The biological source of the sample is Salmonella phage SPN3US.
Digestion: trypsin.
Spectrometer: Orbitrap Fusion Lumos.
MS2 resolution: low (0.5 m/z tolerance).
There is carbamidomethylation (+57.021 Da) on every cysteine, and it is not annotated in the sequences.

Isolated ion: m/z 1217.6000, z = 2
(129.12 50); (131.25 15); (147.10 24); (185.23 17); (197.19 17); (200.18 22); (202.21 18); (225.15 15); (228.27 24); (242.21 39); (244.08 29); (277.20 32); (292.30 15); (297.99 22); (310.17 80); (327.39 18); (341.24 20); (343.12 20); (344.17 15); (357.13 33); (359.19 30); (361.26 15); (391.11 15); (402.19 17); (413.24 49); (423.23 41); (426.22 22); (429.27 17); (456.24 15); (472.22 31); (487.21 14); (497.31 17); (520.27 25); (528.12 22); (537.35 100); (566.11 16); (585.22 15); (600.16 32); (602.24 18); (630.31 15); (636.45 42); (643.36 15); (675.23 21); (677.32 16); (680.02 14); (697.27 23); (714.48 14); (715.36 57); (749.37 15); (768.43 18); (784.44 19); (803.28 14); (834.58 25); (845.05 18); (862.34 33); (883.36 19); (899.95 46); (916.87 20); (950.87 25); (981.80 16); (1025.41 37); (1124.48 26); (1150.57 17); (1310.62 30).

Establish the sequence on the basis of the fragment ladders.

Precursor m/z 1217.6000 at 2+ works out to 2433.185 Da neutral mass.

The y ladder begins at 19.018 (water plus a proton) and is read from the C-terminus:
y1 147.10: +128.08 = K/Q
y2 310.17: +163.07 = Y
y3 423.23: +113.06 = L/I
y4 537.35: +114.12 = N
y5 636.45: +99.10 = V
y6 749.37: +112.92 = L/I
y 1150.57: +401.20 = an unassigned stretch
y 1310.62: +160.05 = C(+57.02)
From the last y ion up to MH+: 1123.57 = an unassigned stretch

The b series is read from the N-terminus and starts from a proton (1.007):
b2 242.21: +241.20 = a gap consistent with K/Q + L/I
b3 357.13: +114.92 = D
b4 472.22: +115.09 = D
b5 600.16: +127.94 = K/Q
b6 715.36: +115.20 = D
b7 862.34: +146.98 = F
b8 1025.41: +163.07 = Y
b9 1124.48: +99.07 = V

The steps fix [gap 241.20]DD(K/Q)DFYVC[gap 401.20]LVNLY(K/Q), where a mass stands for residues that they leave open. Read L as L or I.

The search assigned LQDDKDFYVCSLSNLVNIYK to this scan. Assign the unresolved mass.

LQ accounts for the 241.20 gap (calc. 241.143).
SLSN accounts for the 401.20 gap (calc. 401.191).
The whole peptide comes to 2433.189 Da, against 2433.185 measured.

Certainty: 99%
What each peak is: 537.35 (y4), 310.17 (y2), 715.36 (b6), 129.12 (y1-H2O), 899.95 (b15++), 636.45 (y5), 423.23 (y3), 242.21 (b2), 1025.41 (b8), 862.34 (b7), 357.13 (b3), 600.16 (b5), 472.22 (b4), 1310.62 (y11), 1124.48 (b9), 520.27 (y4-NH3), 147.10 (y1), 697.27 (b6-H2O), 1150.57 (y10), 225.15 (b2-NH3), 749.37 (y6)